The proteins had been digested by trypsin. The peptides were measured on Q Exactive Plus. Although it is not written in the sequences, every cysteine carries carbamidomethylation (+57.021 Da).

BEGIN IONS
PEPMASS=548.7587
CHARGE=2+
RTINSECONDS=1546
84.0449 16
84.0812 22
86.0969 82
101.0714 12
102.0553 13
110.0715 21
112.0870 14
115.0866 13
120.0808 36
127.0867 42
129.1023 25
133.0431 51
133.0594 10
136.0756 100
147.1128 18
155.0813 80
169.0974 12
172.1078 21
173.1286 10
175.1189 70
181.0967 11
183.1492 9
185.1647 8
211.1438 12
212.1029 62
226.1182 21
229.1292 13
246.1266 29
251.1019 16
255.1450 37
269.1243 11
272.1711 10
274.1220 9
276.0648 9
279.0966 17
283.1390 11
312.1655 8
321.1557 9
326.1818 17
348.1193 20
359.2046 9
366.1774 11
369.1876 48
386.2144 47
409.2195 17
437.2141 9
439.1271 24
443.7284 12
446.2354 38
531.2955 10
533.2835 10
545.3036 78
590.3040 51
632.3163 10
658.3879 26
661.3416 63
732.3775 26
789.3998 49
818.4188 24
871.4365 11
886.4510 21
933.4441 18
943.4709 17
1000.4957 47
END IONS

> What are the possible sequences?
YDCIVSSPR - firm, 99%

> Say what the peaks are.
  86.0969 Imm-L/I
  112.0870 Imm-R-NH3
  133.0431 Imm-C(cam)
  136.0756 Imm-Y
  175.1189 y1
  251.1019 a2
  255.1450 y2-NH3
  272.1711 y2
  279.0966 b2
  359.2046 y3
  439.1271 b3
  446.2354 y4
  545.3036 y5
  658.3879 y6
  818.4188 y7
  933.4441 y8

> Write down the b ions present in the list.
b2 and b3.

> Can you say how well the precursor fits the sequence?
Against the calculated m/z of 548.7582, the error is +0.9 ppm.

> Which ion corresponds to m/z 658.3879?
m/z 658.3879 is due to y6, that is, the last 6 residues (IVSSPR), charge 1+.

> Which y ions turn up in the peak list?
y1, y2, y3, y4, y5, y6, y7 and y8.